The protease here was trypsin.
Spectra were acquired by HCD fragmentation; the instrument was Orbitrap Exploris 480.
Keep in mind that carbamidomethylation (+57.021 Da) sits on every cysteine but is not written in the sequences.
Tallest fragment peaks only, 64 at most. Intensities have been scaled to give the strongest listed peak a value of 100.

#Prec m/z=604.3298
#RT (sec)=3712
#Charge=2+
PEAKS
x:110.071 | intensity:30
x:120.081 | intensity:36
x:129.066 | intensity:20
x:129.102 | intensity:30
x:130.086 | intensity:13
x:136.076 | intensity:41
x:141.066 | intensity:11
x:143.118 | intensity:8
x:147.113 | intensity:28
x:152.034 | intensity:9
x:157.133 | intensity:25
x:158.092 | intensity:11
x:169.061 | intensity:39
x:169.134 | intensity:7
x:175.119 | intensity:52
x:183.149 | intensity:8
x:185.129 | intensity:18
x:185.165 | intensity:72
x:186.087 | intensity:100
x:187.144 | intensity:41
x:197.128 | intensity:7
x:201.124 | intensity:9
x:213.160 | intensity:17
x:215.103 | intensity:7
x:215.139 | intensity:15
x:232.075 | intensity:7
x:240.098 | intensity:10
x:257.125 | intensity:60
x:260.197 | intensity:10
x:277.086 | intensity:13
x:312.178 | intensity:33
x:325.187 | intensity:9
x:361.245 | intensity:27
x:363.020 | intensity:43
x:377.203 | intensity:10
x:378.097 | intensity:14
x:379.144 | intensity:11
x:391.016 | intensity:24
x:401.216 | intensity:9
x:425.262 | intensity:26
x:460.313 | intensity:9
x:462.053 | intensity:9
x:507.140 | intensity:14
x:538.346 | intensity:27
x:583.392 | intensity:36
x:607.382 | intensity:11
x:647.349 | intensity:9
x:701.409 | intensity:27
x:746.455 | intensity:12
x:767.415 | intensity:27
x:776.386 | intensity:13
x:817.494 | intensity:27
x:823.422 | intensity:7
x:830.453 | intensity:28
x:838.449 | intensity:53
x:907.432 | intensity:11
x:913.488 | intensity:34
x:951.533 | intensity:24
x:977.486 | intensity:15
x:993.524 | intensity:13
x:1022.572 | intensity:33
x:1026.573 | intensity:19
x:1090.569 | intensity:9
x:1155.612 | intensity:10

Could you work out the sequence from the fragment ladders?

For the precursor at m/z 604.3298 in charge state 2+, the neutral mass is 1206.645 Da.

y ions read from the C-terminal end; the starting point is water plus a proton (19.018):
y1 147.113: +128.095 = K
y2 260.197: +113.084 = L/I
y3 361.245: +101.048 = T
y4 460.313: +99.068 = V
y5 607.382: +147.069 = F
y6 767.415: +160.033 = C(+57.02)
y7 838.449: +71.034 = A
y8 951.533: +113.084 = L/I
y9 1022.572: +71.039 = A
Whole peptide (MH+) minus the last y ion: 185.08 = tentatively A + N, or G + Q, order unknown

From the N-terminus, the b series, with one proton (1.007) as its origin:
b2 186.087: +185.080 = tentatively A + N, or G + Q, order unknown
b3 257.125: +71.038 = A

From these steps alone: [185.080]ALACFVTLK. L stands for leucine or isoleucine, which have the same mass.

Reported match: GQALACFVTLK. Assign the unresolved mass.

185.080 Da is GQ, whose residues add up to 185.080.
The whole peptide comes to 1206.643 Da, against 1206.645 measured.

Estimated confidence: confident, 99%
Peak identities: 120.081 [F immonium], 129.102 [y1-H2O], 130.086 [y1-NH3], 147.113 [y1], 158.092 [a2], 169.061 [b2-NH3], 186.087 [b2], 240.098 [b3-NH3], 257.125 [b3], 260.197 [y2], 361.245 [y3], 379.144 [int. ACF], 460.313 [y4], 607.382 [y5], 767.415 [y6], 838.449 [y7], 951.533 [y8], 1022.572 [y9]
Likely interfering peptide: IVDDM[Oxidation]ELM[Oxidation]EYLIHR/3 at m/z 603.62, with 175.119 [y1], 213.160 [b2], 312.178 [y2], 425.262 [y3], 538.346 [y4], 701.409 [y5], 830.453 [y6], 977.486 [y7], 1090.569 [y8]